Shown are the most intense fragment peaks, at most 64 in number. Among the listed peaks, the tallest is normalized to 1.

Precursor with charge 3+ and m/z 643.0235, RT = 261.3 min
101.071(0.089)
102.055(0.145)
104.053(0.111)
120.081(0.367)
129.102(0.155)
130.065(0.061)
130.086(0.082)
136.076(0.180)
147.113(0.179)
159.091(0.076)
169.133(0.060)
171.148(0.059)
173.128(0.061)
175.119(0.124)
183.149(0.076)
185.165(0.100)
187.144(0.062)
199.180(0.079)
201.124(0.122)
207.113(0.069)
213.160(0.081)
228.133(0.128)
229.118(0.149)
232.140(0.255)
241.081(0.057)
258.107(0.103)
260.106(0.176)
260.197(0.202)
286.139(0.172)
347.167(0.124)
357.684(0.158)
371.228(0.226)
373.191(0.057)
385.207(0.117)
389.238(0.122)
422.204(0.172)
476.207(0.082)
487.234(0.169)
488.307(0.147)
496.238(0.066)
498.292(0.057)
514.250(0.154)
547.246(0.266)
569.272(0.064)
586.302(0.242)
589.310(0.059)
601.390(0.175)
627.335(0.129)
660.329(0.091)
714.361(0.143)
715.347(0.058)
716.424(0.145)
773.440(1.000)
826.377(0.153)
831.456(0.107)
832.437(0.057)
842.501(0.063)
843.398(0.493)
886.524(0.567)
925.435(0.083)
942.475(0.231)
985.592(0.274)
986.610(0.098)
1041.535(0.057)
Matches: {"MQINVQEVVLGDLVEIK": "secure"}
PTMs: none
Calculated mass: 1926.0496 Da
Bonds covered: 15 of 16
Source protein: Sodium/potassium-transporting ATPase subunit alpha-4 (ATP1A4, Q13733)
Location: 186-202
Species: Homo sapiens
Peak identities: {"101.071": "imm. Q", "102.055": "imm. E", "104.053": "imm. M", "129.102": "y1-H2O+", "130.086": "y1-NH3+", "147.113": "y1+", "185.165": "internal VL-CO", "201.124": "internal EV-CO", "213.160": "internal VL", "228.133": "internal IN", "229.118": "internal EV", "258.107": "internal QE", "260.106": "b2+", "260.197": "y2+", "286.139": "internal LGD", "371.228": "y3-H2O+", "373.191": "b3+", "385.207": "internal VLGD", "389.238": "y3+", "487.234": "b4+", "488.307": "y4+", "569.272": "b5-NH3+", "586.302": "b5+", "601.390": "y5+", "714.361": "b6+", "716.424": "y6+", "773.440": "y7+", "826.377": "b7-NH3+", "843.398": "b7+", "886.524": "y8+", "942.475": "b8+", "985.592": "y9+", "1041.535": "b9+"}

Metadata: Material from Homo sapiens was analysed. Conditions of this sample: material: ejaculated spermatozoa. Cleaved with trypsin. The method of fragmentation was HCD.